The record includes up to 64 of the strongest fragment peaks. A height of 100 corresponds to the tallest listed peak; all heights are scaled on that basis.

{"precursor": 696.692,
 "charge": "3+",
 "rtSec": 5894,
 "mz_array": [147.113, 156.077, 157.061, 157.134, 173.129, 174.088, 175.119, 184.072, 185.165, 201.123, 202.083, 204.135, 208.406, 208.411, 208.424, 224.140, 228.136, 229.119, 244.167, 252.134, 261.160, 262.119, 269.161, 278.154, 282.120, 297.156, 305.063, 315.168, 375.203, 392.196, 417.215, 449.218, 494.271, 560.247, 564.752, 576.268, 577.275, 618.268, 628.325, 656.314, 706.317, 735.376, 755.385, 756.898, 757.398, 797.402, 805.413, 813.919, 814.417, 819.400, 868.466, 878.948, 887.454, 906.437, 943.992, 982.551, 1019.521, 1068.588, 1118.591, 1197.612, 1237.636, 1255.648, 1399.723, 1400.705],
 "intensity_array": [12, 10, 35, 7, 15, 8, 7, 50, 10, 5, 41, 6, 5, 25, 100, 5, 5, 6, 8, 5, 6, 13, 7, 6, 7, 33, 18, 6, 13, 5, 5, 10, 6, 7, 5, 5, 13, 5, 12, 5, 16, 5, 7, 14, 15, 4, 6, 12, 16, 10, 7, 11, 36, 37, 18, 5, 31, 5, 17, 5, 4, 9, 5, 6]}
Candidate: [Carbamidomethyl]-GSIFNLGSHVLSLEQGNMK
Confidence in the match: 75%
Precursor neutral mass: 2087.054 Da
Matched peaks: y1+ +K = 147.11, y2+ +M = 278.15, y3+ +N = 392.20, y4+ +G = 449.22, y5+ +Q = 577.28, y6+ +E = 706.32, y7+ +L = 819.40, y8+ +S = 906.44, y9+ +L = 1019.52, y10+ +V = 1118.59, y11+ +H = 1255.65, y11++ = 628.33, y14++ +LGS = 756.90, y15++ +N = 813.92, y16++ +F = 887.45, y17++ +I = 943.99, b2+ +[Carbamidomethyl]-GS = 202.08, b3+ +I = 315.17, y5-NH3+ = 560.25, y11-H2O+ = 1237.64, y15-NH3++ = 805.41, y16-NH3++ = 878.95, b2-H2O+ = 184.07, b3-H2O+ = 297.16, a2+ = 174.09, int(SI-CO) = 173.13, int(SI) = 201.12, int(NL) = 228.14, int(IF) = 261.16, int(FN) = 262.12, int(GSH) = 282.12, int(IFN) = 375.20, y14++ isotope = 757.40, y15++ isotope = 814.42

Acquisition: The biological material was derived from Mus musculus. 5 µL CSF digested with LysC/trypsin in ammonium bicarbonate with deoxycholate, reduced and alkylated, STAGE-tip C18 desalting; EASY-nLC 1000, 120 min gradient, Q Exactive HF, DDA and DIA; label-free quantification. The sample: material: cerebrospinal fluid. For digestion, trypsin was used. The fragmentation method was HCD, and the measurements were made on Q Exactive HF.